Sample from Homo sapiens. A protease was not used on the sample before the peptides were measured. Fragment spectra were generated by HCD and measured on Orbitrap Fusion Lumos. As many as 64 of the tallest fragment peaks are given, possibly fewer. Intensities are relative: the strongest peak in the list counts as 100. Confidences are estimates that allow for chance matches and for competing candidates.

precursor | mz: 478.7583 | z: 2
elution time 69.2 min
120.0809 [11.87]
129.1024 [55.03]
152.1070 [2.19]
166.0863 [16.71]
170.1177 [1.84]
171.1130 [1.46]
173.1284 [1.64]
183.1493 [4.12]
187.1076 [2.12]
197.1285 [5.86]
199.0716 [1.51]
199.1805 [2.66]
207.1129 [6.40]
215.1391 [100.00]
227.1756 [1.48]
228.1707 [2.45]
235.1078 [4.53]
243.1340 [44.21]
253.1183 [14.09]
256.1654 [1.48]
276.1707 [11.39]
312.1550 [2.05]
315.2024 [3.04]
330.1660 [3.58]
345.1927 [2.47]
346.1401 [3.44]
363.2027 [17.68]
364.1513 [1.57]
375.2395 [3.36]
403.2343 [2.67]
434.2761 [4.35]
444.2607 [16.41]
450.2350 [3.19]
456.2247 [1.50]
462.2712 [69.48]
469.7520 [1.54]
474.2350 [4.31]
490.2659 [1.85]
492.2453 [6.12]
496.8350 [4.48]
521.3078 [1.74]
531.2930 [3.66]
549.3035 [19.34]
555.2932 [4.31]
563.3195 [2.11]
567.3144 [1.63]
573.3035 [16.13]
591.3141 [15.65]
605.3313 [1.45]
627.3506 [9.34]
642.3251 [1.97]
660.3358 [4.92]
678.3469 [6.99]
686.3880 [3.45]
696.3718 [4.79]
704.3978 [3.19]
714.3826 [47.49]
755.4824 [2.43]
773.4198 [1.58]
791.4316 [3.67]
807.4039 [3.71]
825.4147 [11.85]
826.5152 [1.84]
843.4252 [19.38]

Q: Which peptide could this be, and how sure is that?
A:
- LESFKVSF - 99%

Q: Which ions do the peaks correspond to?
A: 120.0809 F immonium, 166.0863 y1, 187.1076 internal-VS, 215.1391 a2, 228.1707 internal-KV, 235.1078 y2-H2O, 243.1340 b2, 253.1183 y2, 276.1707 internal-FK, 312.1550 b3-H2O, 315.2024 internal-KVS, 330.1660 b3, 345.1927 internal-SFK-H2O, 346.1401 internal-ESF-H2O, 363.2027 internal-SFK, 364.1513 internal-ESF, 375.2395 internal-FKV, 462.2712 y4-H2O, 469.7520 prec-H2O++, 492.2453 internal-ESFK, 605.3313 b5, 627.3506 y5, 686.3880 b6-H2O, 696.3718 y6-H2O, 704.3978 b6, 714.3826 y6, 773.4198 b7-H2O, 791.4316 b7, 825.4147 y7-H2O, 843.4252 y7

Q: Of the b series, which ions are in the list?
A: b2, b3, b5, b6 and b7.

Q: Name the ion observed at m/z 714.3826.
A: m/z 714.3826 = y6; the last 6 residues (SFKVSF), charge 1+.